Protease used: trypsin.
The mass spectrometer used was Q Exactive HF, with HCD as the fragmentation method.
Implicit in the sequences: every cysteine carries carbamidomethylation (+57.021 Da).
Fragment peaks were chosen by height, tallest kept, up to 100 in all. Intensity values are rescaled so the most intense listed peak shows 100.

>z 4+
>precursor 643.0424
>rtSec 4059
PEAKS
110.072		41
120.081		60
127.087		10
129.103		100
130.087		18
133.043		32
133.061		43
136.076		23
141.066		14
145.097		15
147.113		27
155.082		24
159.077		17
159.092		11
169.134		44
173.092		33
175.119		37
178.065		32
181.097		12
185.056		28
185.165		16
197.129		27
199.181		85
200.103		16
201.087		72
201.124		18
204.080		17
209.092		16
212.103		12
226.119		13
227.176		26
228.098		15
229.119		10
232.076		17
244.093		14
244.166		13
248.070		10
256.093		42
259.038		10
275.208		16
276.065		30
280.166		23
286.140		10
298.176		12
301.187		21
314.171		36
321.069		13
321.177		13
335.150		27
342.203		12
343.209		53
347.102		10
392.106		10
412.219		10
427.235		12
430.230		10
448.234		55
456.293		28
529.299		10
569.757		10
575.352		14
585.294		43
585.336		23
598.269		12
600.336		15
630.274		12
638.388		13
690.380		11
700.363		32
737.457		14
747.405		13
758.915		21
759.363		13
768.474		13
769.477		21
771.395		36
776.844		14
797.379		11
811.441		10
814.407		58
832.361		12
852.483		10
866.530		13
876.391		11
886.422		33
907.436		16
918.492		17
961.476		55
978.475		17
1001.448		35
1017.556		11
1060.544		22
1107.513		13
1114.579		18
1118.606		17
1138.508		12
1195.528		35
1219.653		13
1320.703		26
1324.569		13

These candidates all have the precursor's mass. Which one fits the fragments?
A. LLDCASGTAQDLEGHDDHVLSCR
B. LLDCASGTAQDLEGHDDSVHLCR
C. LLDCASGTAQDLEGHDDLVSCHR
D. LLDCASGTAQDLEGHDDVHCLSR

Candidate B: LLDCASGTAQDLEGHDDSVHLCR.

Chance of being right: 99%
Peaks accounted for: y1 at 175.119 | y2 at 335.150 | y3 at 448.234 | y4 at 585.294 | y6 at 771.395 | y7 at 886.422 | y8 at 1001.448 | y9 at 1138.508 | y9++ at 569.757 | y10 at 1195.528 | y10++ at 598.269 | y11 at 1324.569 | y13++ at 776.844 | y15++ at 876.391 | b2 at 227.176 | b3 at 342.203 | y14-NH3++ at 832.361 | a2 at 199.181 | DCA internal at 347.102 | H immonium at 110.072 | C(cam) immonium at 133.043
Probable co-eluting peptide: AEIVPVTTTVLDDKGDKK, charge 3, m/z 643.69; its peaks: y1 at 147.113 | b2 at 201.087 | y2 at 275.208 | b3 at 314.171 | y5 at 575.352 | y6 at 690.380 | y8 at 918.492 | y9 at 1017.556 | y10 at 1118.606 | y11 at 1219.653 | y12 at 1320.703